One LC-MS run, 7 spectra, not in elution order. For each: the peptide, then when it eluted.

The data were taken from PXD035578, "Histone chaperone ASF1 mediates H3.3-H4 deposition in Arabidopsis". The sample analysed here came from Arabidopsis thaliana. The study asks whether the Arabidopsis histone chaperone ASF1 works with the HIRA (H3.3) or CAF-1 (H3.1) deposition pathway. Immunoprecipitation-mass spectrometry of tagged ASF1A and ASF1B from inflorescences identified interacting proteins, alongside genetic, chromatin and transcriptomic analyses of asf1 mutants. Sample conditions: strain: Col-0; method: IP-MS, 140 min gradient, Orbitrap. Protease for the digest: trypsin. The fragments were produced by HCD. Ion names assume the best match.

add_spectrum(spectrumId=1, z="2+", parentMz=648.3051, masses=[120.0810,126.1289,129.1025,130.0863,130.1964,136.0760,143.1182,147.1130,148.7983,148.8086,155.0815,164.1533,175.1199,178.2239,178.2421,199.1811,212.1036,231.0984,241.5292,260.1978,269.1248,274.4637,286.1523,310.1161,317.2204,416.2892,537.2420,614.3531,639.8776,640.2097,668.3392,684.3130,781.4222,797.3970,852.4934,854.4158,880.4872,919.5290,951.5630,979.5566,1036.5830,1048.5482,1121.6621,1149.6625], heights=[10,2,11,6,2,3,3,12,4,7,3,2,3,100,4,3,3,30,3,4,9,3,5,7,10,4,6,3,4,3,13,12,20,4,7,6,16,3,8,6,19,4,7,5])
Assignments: imm F at 120.0810, y2 at 231.0984, b3 at 310.1161, b5 at 537.2420, b6 at 684.3130, b7 at 797.3970, b8 at 854.4158
ID: DHGINFIGPNPD
Est. probability: 99%
Eluted at 72.0 min

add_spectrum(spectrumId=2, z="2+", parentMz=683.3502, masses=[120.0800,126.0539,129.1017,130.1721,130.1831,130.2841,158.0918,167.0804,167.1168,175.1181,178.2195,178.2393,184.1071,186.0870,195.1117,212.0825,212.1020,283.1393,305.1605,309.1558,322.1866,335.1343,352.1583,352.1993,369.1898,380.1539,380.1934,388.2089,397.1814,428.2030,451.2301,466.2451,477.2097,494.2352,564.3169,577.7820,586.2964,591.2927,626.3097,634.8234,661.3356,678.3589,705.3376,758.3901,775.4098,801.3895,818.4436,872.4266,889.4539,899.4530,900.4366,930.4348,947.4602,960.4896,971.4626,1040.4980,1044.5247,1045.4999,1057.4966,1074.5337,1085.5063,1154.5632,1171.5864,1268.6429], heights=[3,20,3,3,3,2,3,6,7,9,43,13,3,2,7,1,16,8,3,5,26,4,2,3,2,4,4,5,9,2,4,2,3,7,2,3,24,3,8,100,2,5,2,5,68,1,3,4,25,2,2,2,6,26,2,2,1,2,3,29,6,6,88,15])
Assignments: imm F at 120.0800, y1-NH3 at 158.0918, a2 at 167.1168, y1 at 175.1181, int PN-CO at 184.1071, int NA at 186.0870, b2 at 195.1117, int PN at 212.1020, int PNA at 283.1393, y2-NH3 at 305.1605, int PPN at 309.1558, y2 at 322.1866, int PPNA at 380.1934, y6^2+ at 388.2089, int PNAN at 397.1814, y3 at 451.2301, int PPNAN at 494.2352, y4 at 564.3169, y10-NH3^2+ at 577.7820, y10^2+ at 586.2964, b6 at 591.2927, y11-NH3^2+ at 626.3097, y11^2+ at 634.8234, y5-NH3 at 661.3356, y5 at 678.3589, y6-NH3 at 758.3901, y6 at 775.4098, y7-NH3 at 872.4266, y7 at 889.4539, y8 at 960.4896, y9 at 1074.5337, y10-NH3 at 1154.5632, y10 at 1171.5864, y11 at 1268.6429
ID: PPPNANPNLEFR
Est. probability: 99%
Eluted at 51.3 min

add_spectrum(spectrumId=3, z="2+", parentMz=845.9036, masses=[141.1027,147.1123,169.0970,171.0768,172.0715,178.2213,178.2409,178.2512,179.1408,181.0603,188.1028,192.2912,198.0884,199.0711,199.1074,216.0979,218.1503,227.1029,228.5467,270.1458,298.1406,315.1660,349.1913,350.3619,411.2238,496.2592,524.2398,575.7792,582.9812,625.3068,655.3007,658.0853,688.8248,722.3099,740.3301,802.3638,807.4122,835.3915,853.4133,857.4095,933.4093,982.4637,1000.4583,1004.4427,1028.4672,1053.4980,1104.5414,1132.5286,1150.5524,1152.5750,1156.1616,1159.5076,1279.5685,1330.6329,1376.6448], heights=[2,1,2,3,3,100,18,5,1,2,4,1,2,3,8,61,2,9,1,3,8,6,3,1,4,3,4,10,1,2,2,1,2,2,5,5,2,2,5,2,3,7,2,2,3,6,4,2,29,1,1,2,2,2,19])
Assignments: int PA-CO at 141.1027, y1 at 147.1123, int PA at 169.0970, a2 at 188.1028, b2-H2O at 198.0884, b2-NH3 at 199.0711, int PE-CO at 199.1074, b2 at 216.0979, y2 at 218.1503, int PE at 227.1029, b3-NH3 at 298.1406, b3 at 315.1660, y3 at 349.1913, int PAEL at 411.2238, y4 at 496.2592, b5-NH3 at 524.2398, y10^2+ at 575.7792, y5 at 625.3068, y12^2+ at 688.8248, y6-H2O at 722.3099, y6 at 740.3301, y7-H2O at 835.3915, y7 at 853.4133, y8 at 982.4637, y9 at 1053.4980, y10-H2O at 1132.5286, y10 at 1150.5524, y12 at 1376.6448
ID: TNVPEPAELS(fo)EFMAK
Est. probability: 90%
Eluted at 105.5 min

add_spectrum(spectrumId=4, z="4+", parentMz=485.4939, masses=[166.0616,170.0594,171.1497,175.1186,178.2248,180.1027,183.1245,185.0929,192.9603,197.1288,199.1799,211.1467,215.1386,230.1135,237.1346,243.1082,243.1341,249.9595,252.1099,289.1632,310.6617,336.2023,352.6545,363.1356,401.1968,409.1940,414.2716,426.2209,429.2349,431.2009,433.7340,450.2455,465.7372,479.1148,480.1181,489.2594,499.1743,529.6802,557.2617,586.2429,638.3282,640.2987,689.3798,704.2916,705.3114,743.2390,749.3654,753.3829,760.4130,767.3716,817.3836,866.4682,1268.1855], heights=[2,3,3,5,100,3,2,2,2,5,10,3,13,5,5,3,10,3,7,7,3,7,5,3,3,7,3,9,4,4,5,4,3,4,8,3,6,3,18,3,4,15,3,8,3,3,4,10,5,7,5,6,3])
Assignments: a2 at 171.1497, y1 at 175.1186, y2 at 289.1632, b6-H2O^2+ at 310.6617, b3 at 336.2023, y5^2+ at 352.6545, y6^2+ at 409.1940, y3 at 426.2209, y7-CH4SO^2+ at 433.7340, b4 at 450.2455, y7^2+ at 465.7372, y4 at 557.2617, b6 at 638.3282, y5-CH4SO at 640.2987, y5 at 704.2916, b7-H2O at 749.3654, y6-CH4SO at 753.3829, b7 at 767.3716, y6 at 817.3836, y7-CH4SO at 866.4682
ID: VVHNTSELELLM(ox)MHNR
Est. probability: 95%
Eluted at 58.7 min

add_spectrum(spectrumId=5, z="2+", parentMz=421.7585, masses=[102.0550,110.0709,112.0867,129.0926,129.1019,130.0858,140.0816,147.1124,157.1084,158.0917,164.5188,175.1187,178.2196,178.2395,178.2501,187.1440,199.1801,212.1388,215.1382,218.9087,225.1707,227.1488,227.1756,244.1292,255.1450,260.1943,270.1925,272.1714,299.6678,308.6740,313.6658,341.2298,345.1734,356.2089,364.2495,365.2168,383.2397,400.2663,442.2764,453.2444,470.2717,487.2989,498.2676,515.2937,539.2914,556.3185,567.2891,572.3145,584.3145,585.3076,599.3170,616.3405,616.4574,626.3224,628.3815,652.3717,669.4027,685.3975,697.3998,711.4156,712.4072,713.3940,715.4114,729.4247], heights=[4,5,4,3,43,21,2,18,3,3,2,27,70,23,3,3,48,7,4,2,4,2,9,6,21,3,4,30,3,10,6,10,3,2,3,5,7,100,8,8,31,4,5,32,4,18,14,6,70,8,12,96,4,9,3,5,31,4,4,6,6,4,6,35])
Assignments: imm R-NH3 at 112.0867, y1-H2O at 157.1084, y1-NH3 at 158.0917, y1 at 175.1187, int LT-CO at 187.1440, a2 at 199.1801, int LT at 215.1382, b2 at 227.1756, int DK at 244.1292, y2-NH3 at 255.1450, y2 at 272.1714, y5-H2O^2+ at 299.6678, y5^2+ at 308.6740, y6-H2O^2+ at 356.2089, y6^2+ at 365.2168, y3-NH3 at 383.2397, y3 at 400.2663, y4-NH3 at 498.2676, y4 at 515.2937, y5-NH3 at 599.3170, y5 at 616.3405, y6-H2O at 711.4156, y6 at 729.4247
ID: ILTDKPR
Est. probability: 99%
Eluted at 9.7 min

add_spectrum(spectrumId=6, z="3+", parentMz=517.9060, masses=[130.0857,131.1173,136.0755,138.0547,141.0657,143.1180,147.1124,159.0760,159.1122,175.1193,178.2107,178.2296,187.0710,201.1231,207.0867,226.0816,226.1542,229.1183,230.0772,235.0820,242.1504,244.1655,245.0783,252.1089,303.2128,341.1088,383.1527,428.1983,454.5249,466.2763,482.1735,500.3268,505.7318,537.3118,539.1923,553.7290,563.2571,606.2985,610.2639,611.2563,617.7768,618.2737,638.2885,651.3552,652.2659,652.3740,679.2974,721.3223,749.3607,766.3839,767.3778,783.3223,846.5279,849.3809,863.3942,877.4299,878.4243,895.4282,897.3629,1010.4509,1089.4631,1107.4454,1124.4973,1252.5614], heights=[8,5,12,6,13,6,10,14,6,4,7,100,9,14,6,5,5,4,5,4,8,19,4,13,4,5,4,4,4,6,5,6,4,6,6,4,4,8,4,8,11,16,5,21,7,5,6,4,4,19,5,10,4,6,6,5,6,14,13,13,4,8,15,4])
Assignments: y1-NH3 at 130.0857, imm Y at 136.0755, y1 at 147.1124, a2 at 159.0760, b2 at 187.0710, y2 at 303.2128, y3 at 466.2763, y8^2+ at 505.7318, y4 at 537.3118, y10-H2O^2+ at 617.7768, y10-NH3^2+ at 618.2737, y5 at 651.3552, y6-NH3 at 749.3607, y6 at 766.3839, y7 at 895.4282, y8 at 1010.4509, y9 at 1124.4973, y10 at 1252.5614
ID: ADLQNDEDNAYRK
Est. probability: 99%
Eluted at 18.6 min

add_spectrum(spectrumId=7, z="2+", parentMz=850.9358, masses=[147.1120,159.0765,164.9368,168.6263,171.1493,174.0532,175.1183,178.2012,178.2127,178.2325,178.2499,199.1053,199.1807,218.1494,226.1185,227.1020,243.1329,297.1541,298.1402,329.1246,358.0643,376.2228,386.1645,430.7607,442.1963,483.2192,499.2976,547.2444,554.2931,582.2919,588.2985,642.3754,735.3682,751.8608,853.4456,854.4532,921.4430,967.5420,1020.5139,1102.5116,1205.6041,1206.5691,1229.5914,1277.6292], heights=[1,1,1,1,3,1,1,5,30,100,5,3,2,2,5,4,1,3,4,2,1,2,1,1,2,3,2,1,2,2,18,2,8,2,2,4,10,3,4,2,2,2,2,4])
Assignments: y1 at 147.1120, a2 at 171.1493, y2 at 218.1494, int PQA at 297.1541, y4 at 376.2228, int QAGQ(deam) at 386.1645, int PQAGQ(deam) at 483.2192, y6 at 588.2985, y7 at 735.3682, y14^2+ at 751.8608, y8 at 921.4430, y9 at 1020.5139, y11 at 1206.5691, y12 at 1277.6292
ID: VVPQAGQ(deam)VWFPDSAAK
Est. probability: 95%
Eluted at 86.9 min